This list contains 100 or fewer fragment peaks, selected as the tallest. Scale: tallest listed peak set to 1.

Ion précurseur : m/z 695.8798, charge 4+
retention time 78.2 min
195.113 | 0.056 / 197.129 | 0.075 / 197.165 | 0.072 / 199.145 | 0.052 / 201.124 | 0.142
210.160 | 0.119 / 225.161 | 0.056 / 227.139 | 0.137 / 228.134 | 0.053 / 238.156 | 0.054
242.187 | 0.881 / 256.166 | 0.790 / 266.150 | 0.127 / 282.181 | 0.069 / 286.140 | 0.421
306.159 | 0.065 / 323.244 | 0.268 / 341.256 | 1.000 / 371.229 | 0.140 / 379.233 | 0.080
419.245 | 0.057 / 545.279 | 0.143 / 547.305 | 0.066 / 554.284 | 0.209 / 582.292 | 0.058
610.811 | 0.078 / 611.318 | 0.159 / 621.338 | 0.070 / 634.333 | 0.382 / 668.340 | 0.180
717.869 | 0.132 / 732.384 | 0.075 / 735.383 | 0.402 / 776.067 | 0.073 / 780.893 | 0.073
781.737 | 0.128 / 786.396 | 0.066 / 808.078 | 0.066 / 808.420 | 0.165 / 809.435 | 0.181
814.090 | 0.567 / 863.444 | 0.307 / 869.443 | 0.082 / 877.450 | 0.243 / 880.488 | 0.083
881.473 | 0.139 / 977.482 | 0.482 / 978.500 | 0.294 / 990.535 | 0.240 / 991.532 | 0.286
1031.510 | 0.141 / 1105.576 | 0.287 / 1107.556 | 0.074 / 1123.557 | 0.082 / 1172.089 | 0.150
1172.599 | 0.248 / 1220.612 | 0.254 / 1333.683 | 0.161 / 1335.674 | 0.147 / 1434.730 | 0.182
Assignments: 306.159 y2 +MR, 419.245 y3 +L, 547.305 y4 +Q, 634.333 y5 +S, 735.383 y6 +T, 863.444 y7 +Q, 977.482 y8 +N, 1105.576 y9 +K, 1220.612 y10 +D, 610.811 y10²⁺, 1333.683 y11 +L, 1434.730 y12 +T, 717.869 y12²⁺, 786.396 y13²⁺ +H, 1031.510 y17²⁺, 1123.557 y19²⁺ +AI, 1172.089 y20²⁺ +P, 781.737 y20³⁺, 814.090 y21³⁺ +P, 242.187 b2 +LK, 341.256 b3 +V, 225.161 b2-NH3, 323.244 b3-H2O, 195.113 PP internal, 197.129 VP internal, 228.134 IN internal, 266.150 PPA internal, 282.181 PAI internal, 379.233 PPAI internal, 621.338 PPAINQ internal, 1172.599 y20²⁺ isotope
Sequence: LKVPPAINQFTHTLDKNQTSQLMR
Posterior probability: 0.99
Intensity explained: 59%
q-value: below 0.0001
Source protein: 60S ribosomal protein L7a (BN1205_073140, B9PKF7)
Observed mass: 2779.490 Da

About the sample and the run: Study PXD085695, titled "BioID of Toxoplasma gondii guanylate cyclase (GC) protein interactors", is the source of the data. The sample comes from Toxoplasma gondii RH. Sample conditions: strain: RH; material: tachyzoites (purified from human foreskin fibroblasts); treatment: biotin 160 µM; time: 18 h; medium: D10 medium on human foreskin fibroblasts; extract: streptavidin pull-down of biotinylated proteins, on-bead trypsin digest. The enzyme used for digestion was trypsin. Measured on Q Exactive.